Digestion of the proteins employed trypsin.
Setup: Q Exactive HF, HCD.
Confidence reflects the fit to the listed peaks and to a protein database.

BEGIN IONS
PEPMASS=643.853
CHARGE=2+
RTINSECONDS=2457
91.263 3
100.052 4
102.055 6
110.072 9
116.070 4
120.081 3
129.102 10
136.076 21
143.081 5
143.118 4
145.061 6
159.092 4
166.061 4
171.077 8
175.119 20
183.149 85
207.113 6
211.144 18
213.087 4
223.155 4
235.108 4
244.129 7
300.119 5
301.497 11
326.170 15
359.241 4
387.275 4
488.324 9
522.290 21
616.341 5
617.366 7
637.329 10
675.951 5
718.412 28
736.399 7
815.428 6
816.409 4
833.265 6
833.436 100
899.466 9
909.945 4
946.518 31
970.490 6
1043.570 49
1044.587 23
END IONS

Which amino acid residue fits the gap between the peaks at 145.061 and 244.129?
The spacing comes out at 99.068. That corresponds to valine (V), residue mass 99.068.

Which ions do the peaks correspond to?
y1 +R (175.119) | y3 +IV (387.275) | y4 +T (488.324) | y5 +E (617.366) | y6 +T (718.412) | y7 +D (833.436) | y8 +I (946.518) | y9 +P (1043.570) | y9++ (522.290) | b2 +SG (145.061) | b3 +V (244.129) | y7-H2O (815.428) | y7-NH3 (816.409) | internal PI-CO (183.149) | internal PI (211.144) | internal PID (326.170) | E immonium (102.055)

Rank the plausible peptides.
SGVPIDTETIVR [very high]
Probably co-isolated: STEAYVYDAIR, charge 2, m/z 644.32; its peaks: y3 (359.241) | y5 (637.329) | y6 (736.399) | y7 (899.466)